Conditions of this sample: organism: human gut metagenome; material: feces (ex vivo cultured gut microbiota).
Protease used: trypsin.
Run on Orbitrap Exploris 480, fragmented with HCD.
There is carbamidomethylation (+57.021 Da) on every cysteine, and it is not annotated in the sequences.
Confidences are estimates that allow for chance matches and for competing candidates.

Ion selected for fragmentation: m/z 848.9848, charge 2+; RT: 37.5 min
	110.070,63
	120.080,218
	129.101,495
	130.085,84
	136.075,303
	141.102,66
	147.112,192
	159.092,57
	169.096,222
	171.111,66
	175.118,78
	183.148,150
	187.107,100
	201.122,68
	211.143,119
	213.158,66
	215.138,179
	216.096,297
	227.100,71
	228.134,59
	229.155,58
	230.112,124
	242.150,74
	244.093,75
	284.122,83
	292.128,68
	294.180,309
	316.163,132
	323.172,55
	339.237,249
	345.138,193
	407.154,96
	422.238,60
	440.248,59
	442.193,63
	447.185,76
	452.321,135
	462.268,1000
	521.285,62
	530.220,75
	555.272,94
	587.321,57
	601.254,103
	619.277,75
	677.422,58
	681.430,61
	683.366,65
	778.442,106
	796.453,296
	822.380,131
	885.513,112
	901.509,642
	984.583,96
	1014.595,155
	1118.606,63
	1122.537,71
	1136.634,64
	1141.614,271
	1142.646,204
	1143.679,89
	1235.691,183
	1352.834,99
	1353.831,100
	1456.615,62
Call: TNEPIKIPAATVPAFK [0.99]
Modifications: none
Chemical formula: C79H129N19O22
Theoretical neutral mass: 1695.9560 Da
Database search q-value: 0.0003
Marked peaks: F immonium 120.08, y1-H2O 129.10, y1-NH3 130.09, PA-CO internal 141.10, y1 147.11, PA internal 169.10, PI-CO internal 183.15, TV internal 201.12, PI internal 211.14, b2 216.10, EP internal 227.10, NE internal 244.09, y2 294.18, PAF internal 316.16, PIK internal 339.24, b3 345.14, PAATV internal 440.25, b4 442.19, PIKI internal 452.32, y4 462.27, b5 555.27, b6 683.37, b7-H2O 778.44, b7 796.45, y9 901.51, y10 1014.60, b11-H2O 1118.61, b11 1136.63, b12 1235.69, y13 1352.83, y13 13C 1353.83